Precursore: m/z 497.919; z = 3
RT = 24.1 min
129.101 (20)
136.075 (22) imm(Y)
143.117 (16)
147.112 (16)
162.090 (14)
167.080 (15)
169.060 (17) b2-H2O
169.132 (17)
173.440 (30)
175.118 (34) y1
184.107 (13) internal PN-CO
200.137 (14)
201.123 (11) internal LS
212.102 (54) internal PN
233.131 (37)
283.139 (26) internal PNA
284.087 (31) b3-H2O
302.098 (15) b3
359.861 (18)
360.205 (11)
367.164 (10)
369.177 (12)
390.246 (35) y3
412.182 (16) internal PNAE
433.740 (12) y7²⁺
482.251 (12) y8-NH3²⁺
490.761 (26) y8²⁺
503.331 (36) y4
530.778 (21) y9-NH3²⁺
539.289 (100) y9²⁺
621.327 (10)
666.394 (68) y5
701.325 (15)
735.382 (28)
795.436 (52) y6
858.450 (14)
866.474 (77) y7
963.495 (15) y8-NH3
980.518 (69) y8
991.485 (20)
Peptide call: EGDLPNAEYLSKR (near certain)
Calculated mass: 1490.7365 Da
Protein's organism: Fusobacterium nucleatum
Order not fixed by the main ion series: E1-D3, S11-K12

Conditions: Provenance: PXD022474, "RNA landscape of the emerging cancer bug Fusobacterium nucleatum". Organism of origin: Fusobacterium nucleatum subsp. nucleatum ATCC 23726. Digestion was done with trypsin. These are HCD spectra acquired on Orbitrap Fusion.